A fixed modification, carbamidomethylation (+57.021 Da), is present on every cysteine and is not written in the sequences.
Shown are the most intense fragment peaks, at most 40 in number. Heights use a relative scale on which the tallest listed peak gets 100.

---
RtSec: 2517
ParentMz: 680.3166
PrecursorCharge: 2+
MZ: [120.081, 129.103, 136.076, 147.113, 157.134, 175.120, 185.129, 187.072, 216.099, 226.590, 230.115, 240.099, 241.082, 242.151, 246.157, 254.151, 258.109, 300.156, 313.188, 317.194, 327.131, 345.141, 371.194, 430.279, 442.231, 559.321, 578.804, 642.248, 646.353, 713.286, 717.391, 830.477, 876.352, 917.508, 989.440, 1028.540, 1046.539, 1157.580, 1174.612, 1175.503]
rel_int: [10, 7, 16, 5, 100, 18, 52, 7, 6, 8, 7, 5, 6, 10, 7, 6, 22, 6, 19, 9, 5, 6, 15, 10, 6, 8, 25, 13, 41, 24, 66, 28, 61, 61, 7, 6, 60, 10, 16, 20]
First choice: ALEGIYACCFR, 98%
Modifications: only the fixed ones | Formula: C59H90N16O17S2 | Mass error: +5.5 ppm | Explained intensity: 43% | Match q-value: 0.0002 | Observed mass: 1358.619 Da | Residues whose order the peaks leave open: A1-L2, E3-G4, C8-F10
Identified fragments: 175.120: y1; 642.248: y4; 713.286: y5; 876.352: y6; 989.440: y7; 1175.503: y9; 185.129: b2; 371.194: b4; 157.134: a2; 187.072: EG internal; 300.156: LEG internal; 120.081: imm F; 136.076: imm Y
Probably co-isolated: ALQESLASELAAR (2+), giving 246.157: y2; 313.188: b3; 317.194: y3; 430.279: y4; 442.231: b4; 559.321: y5; 646.353: y6; 717.391: y7; 830.477: y8; 917.508: y9; 1174.612: y11

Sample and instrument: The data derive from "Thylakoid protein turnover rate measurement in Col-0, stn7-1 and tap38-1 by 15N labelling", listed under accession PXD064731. Biological source: Arabidopsis thaliana. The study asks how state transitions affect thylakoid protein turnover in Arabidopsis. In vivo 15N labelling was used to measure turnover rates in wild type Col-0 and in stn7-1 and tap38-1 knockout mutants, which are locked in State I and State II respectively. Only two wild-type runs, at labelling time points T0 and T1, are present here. Sample conditions: strain: Col-0; genotype: wild type; treatment: 15N metabolic labelling. The digesting enzyme was trypsin. Measured on Orbitrap Exploris 240 (HCD).